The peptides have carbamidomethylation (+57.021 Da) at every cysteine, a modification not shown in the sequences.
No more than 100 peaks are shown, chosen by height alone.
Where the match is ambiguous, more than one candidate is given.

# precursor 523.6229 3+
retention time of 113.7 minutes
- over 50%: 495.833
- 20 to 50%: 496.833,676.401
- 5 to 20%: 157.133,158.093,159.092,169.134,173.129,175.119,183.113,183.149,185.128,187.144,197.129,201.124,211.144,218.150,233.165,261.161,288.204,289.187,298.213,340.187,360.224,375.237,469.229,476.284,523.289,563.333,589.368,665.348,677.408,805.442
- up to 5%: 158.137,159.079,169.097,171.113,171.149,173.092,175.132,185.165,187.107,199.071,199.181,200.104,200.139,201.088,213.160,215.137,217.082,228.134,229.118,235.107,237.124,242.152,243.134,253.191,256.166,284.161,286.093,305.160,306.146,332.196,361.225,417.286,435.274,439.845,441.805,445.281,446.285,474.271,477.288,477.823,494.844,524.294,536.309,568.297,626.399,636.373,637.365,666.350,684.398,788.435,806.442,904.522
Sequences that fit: {"PVPIEEVESITSIR": "99%"}
Modified residues: none | Theoretical neutral mass: 1567.8457 Da | Error: +0.7 ppm | Matched intensity: 31% | Neutral mass: 1567.847 Da
Peak annotations: y1-NH3 (158.093) | a2 (169.134) | y1 (175.119) | b2 (197.129) | y2 (288.204) | int(PIE) (340.187) | y3 (375.237) | int(PIEE) (469.229) | y4 (476.284) | y4 iso1 (477.288) | b5 (536.309) | int(PIEEV) (568.297) | y5 (589.368) | b6 (665.348) | b6 iso1 (666.350) | y6 (676.401) | y6 iso1 (677.408) | y7 (805.442) | y7 iso1 (806.442)

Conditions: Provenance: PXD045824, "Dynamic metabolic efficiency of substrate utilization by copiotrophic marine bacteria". Species listed for the study: Alteromonas macleodii and Ruegeria pomeroyi DSS-3. Sample conditions: strain: DSS-3; material: cells; medium: acetate. The protease used was trypsin. Data acquired on Orbitrap Fusion.